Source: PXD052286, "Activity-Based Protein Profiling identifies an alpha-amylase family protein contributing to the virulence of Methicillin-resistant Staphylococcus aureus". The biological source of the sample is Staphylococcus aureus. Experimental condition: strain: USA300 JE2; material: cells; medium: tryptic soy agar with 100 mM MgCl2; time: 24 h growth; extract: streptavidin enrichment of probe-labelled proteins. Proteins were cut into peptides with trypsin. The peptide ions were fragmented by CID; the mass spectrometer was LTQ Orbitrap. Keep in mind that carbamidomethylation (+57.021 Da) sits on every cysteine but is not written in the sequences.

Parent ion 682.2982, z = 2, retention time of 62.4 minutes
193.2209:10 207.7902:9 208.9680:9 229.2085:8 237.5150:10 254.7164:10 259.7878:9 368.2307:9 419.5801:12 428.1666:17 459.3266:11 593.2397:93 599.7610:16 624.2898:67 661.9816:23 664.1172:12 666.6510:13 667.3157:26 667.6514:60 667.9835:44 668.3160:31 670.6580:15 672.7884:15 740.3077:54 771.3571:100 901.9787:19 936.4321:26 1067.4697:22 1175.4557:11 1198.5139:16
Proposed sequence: FMQGEFPVMMF (confidence 0.99)
Modified residues: none
Calculated mass: 1362.5811 Da
Error: +0.6 ppm
Explained intensity: 51%
Bonds covered: 5 of 10
Cleavage: one end was not made by the enzyme
Residues the ladder does not order: F1-E5, P7-V8
Fragment assignments:
193.2209 10 unknown
207.7902 9 unknown
208.9680 9 unknown
229.2085 8 unknown
237.5150 10 unknown
254.7164 10 unknown
259.7878 9 unknown
368.2307 9 unknown
419.5801 12 unknown
428.1666 17 y3
459.3266 11 unknown
593.2397 93 b5
599.7610 16 unknown
624.2898 67 y5
661.9816 23 unknown
664.1172 12 unknown
666.6510 13 unknown
667.3157 26 unknown
667.6514 60 unknown
667.9835 44 unknown
668.3160 31 unknown
670.6580 15 unknown
672.7884 15 unknown
740.3077 54 b6
771.3571 100 y6
901.9787 19 unknown
936.4321 26 b8
1067.4697 22 b9
1175.4557 11 unknown
1198.5139 16 b10